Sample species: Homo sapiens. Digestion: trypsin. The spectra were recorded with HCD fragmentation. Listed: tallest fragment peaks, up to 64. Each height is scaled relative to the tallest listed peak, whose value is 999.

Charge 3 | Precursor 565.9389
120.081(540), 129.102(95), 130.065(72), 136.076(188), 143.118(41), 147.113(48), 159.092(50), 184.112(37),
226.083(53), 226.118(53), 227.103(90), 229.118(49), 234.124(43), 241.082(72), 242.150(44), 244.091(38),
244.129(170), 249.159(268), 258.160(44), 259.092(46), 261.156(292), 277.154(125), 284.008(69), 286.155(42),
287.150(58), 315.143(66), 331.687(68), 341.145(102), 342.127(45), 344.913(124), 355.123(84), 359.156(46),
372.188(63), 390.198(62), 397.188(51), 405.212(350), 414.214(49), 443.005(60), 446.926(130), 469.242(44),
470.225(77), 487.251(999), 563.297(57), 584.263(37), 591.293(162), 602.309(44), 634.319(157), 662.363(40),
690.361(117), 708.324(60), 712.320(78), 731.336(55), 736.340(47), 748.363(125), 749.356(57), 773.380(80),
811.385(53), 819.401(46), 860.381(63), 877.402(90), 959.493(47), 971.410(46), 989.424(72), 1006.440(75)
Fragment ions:
  147.113 y(1) +K
  261.156 y(2) +N
  390.198 y(3) +E
  487.251 y(4) +P
  244.129 y(4) 2+
  634.319 y(5) +F
  748.363 y(6) +N
  877.402 y(7) +E
  1006.440 y(8) +E
  277.154 b(2) +YI
  405.212 b(3) +Q
  591.293 b(4) +W
  690.361 b(5) +V
  819.401 b(6) +E
  129.102 y(1)-H2O
  372.188 y(3)-H2O
  469.242 y(4)-H2O
  470.225 y(4)-NH3
  731.336 y(6)-NH3
  860.381 y(7)-NH3
  989.424 y(8)-NH3
  249.159 a(2)
  563.297 a(4)
  662.363 a(5)
  226.083 internal EN-H2O
  227.103 internal PE
  229.118 internal VE
  241.082 internal EE-H2O
  242.150 internal IQ
  244.091 internal EN
  258.160 internal WV-CO
  259.092 internal EE
  286.155 internal WV
  287.150 internal QW-CO
  315.143 internal QW
  341.145 internal PEN
  414.214 internal QWV
  120.081 Imm-F
  136.076 Imm-Y
  159.092 Imm-W
Best candidate: YIQWVEENFPENK
Reliability: high, 99%
Close rivals: none
Monoisotopic mass: 1694.7940 Da
Precursor error: +0.5 ppm
Explained intensity: 78%
Bond coverage: 11 of 12
Protein: Mitotic checkpoint serine/threonine-protein kinase BUB1 (BUB1, O43683)
Species: Homo sapiens
Neutral mass: 1694.795 Da
Order taken from the database: Y1-I2